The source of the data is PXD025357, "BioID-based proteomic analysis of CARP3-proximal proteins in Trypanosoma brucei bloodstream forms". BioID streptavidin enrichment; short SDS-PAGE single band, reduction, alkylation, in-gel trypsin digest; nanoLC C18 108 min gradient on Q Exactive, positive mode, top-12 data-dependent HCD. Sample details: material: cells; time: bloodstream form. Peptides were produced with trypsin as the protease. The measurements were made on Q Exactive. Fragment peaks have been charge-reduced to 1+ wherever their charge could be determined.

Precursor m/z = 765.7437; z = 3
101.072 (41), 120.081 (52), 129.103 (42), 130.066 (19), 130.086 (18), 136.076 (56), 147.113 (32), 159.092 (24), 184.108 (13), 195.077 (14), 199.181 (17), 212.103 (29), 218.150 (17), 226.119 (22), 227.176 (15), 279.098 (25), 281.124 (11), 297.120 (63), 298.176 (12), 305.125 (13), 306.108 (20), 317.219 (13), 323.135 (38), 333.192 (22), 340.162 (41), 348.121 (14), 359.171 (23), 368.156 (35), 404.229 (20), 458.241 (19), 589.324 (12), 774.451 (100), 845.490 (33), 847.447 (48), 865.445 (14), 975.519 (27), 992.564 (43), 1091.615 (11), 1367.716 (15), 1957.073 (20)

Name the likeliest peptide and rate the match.
NPQPTVYKFEVFAPNFVVAK
Reliability: firm, 99%

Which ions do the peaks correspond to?
101.072  immonium Q
120.081  immonium F
129.103  y(1)-H2O+
130.086  y(1)-NH3+
136.076  immonium Y
147.113  y(1)+
184.108  a(2)+
195.077  b(2)-NH3+
212.103  b(2)+
218.150  y(2)+
226.119  internal PQ
298.176  internal PTV
317.219  y(3)+
323.135  b(3)-NH3+
340.162  b(3)+
359.171  internal PNF
458.241  internal PNFV
774.451  y(7)+
845.490  y(8)+
992.564  y(9)+

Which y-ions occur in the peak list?
y1, y2, y3, y7, y8 and y9.

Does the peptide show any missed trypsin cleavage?
Yes; the enzyme missed 1, after K8.